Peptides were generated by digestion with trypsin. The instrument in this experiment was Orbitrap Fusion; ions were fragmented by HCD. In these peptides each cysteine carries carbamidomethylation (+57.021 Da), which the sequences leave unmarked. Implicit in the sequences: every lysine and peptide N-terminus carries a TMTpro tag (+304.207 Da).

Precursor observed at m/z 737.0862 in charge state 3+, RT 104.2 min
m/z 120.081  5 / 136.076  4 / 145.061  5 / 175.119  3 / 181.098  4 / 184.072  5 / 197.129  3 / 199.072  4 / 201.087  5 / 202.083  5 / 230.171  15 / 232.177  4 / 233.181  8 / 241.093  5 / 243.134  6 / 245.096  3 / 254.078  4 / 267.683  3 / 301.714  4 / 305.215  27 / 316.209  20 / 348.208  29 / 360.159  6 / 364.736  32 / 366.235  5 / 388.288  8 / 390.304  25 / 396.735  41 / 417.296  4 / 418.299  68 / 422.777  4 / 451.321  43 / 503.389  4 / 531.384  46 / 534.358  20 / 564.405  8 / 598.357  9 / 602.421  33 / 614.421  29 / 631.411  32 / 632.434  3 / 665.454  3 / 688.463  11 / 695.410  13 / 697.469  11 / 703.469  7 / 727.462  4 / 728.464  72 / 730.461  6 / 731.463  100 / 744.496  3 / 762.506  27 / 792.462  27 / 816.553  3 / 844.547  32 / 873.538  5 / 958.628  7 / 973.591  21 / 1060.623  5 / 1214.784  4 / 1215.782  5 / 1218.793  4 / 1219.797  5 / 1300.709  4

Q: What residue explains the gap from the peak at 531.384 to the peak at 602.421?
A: The residue matching the gap of 71.037 is alanine (A), residue mass 71.037.

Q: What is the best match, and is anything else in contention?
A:
#1 IIAELESGGGSVPPM(ox)K [0.99]

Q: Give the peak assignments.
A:
mz,ion
451.321,y(1)
598.357,y(2)
695.410,y(3)
348.208,y(3) 2+
792.462,y(4)
396.735,y(4) 2+
418.299,b(1)
531.384,b(2)
602.421,b(3)
731.463,b(4)
844.547,b(5)
973.591,b(6)
1060.623,b(7)
534.358,y(2)-CH4SO
631.411,y(3)-CH4SO
316.209,y(3)-CH4SO 2+
728.464,y(4)-CH4SO
364.736,y(4)-CH4SO 2+
1300.709,b(11)-H2O
390.304,a(1)
503.389,a(2)
703.469,a(4)
816.553,a(5)
145.061,int. SG
184.072,int. SGG-H2O
197.129,int. VP
201.087,int. AE
202.083,int. SGG
243.134,int. EL
245.096,int. PM(ox)
305.215,tag ion

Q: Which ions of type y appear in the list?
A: y1, y2, y3 and y4.

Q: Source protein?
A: SRC kinase signaling inhibitor 1 (Srcin1, Q9QXY2), residues 1119 to 1134.

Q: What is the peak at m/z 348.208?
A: The peak at m/z 348.208 is y(3) 2+: the last 3 residues (PMK), charge 2+.